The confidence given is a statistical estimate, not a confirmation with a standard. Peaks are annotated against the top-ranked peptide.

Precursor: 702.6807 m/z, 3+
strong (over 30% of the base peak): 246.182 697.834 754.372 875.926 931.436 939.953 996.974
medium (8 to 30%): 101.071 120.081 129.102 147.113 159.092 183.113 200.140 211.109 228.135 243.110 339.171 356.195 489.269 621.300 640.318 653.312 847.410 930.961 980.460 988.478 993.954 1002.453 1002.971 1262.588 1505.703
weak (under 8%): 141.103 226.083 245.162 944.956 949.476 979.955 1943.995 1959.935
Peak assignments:
| m/z | ion |
|---|---|
| 875.926 | y15++ |
| 996.974 | y17++ |
| 754.372 | y13++ |
| 697.834 | y12++ |
| 939.953 | y16++ |
| 931.436 | y16-NH3++ |
| 246.182 | y2 |
| 147.113 | y1 |
| 228.135 | b2 |
| 847.410 | y14++ |
| 640.318 | y11++ |
| 1262.588 | y11-NH3 |
| 129.102 | y1-H2O |
| 101.071 | imm Q |
| 211.109 | b2-NH3 |
| 243.110 | internal NQ |
| 988.478 | y17-NH3++ |
| 200.140 | a2 |
| 159.092 | imm W |
| 980.460 | b17++ |
| 489.269 | y4 |
| 356.195 | b3 |
| 930.961 | y16-H2O++ |
| 339.171 | b3-NH3 |
| 949.476 | y8 |
| 1959.935 | b17 |
Top hit: INQGWLDSSRSLMEQDVK
Chance of being right: 99%
Modified residues: none
Molecular formula: C89H144N26O31S
Calculated mass: 2105.0212 Da
Mass error: -0.4 ppm
Intensity explained: 81%
Source protein: Fermitin family homolog 2 (FERMT2, Q96AC1)
Residues: 248-265
Organism: Homo sapiens
Order not shown by the fragments: S8-R10, S11-E14, Q15-D16

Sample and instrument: In terms of species, the sample is from Homo sapiens. The digest was prepared with trypsin. For these spectra the fragmentation method was HCD.